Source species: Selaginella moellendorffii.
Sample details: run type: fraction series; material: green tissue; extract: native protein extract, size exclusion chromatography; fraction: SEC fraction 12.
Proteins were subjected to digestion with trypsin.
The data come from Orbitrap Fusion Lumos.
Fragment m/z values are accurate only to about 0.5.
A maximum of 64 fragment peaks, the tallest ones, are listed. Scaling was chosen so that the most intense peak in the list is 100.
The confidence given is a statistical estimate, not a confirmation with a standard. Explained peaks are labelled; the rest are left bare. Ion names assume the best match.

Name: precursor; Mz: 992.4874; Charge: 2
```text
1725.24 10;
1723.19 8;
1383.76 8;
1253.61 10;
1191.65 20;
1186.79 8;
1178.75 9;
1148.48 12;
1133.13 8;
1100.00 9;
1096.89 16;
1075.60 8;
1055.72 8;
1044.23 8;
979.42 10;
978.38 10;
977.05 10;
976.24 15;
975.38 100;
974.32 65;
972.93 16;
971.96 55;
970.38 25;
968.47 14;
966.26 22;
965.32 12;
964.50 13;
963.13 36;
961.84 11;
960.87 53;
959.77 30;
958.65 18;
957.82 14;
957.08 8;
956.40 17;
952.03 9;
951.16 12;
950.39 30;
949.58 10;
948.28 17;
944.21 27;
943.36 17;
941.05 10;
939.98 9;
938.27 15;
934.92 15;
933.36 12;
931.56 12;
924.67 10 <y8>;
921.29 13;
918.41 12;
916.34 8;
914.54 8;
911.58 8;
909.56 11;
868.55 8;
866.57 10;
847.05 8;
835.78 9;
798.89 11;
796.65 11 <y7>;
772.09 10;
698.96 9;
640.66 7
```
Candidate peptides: {"NETTIDVDATQPKPPDSR": "likely, 65%", "another sequence or form": "unlikely, 35%"}
Observed mass: 1982.960 Da